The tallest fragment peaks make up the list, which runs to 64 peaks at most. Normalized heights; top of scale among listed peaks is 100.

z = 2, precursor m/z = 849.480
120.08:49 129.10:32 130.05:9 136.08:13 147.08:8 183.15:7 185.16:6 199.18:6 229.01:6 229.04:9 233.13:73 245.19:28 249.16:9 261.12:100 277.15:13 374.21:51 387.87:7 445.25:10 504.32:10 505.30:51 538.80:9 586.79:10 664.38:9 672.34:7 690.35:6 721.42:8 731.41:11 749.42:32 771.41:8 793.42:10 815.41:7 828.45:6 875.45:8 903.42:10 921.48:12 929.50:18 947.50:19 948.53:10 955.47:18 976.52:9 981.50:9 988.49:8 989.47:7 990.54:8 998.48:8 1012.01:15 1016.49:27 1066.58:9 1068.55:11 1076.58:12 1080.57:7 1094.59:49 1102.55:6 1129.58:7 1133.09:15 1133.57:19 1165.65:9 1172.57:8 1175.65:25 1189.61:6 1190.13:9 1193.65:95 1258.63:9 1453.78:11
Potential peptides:
1. KYIVSGTPTFVPYLI | 0.90
PTMs: none; Elemental formula: C84H128N16O21; Calculated mass: 1696.9440 Da; Intensity explained: 42%; Bond coverage: 5 of 14; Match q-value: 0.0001; Taxon: Homo sapiens; Neutral mass: 1696.945 Da; Order taken from the database: K1-V4, S5-T7, P8-F10, P12-Y13
Peak labels: 120.08 (Imm-F); 136.08 (Imm-Y); 245.19 (y2); 374.21 (int. PYL); 445.25 (int. PTFV); 504.32 (b4); 505.30 (y4); 538.80 (b10-18^2); 721.42 (a7); 731.41 (b7-18); 749.42 (b7); 1076.58 (b10-18); 1094.59 (b10); 1175.65 (b11-18); 1193.65 (b11); 1453.78 (b13)

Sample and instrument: Sample origin: Homo sapiens. Conditions of this sample: material: frontal cortex; clinical group: Alzheimer's disease. Proteolytic enzyme: Lys-N. The instrument in this experiment was Orbitrap Eclipse; ions were fragmented by HCD.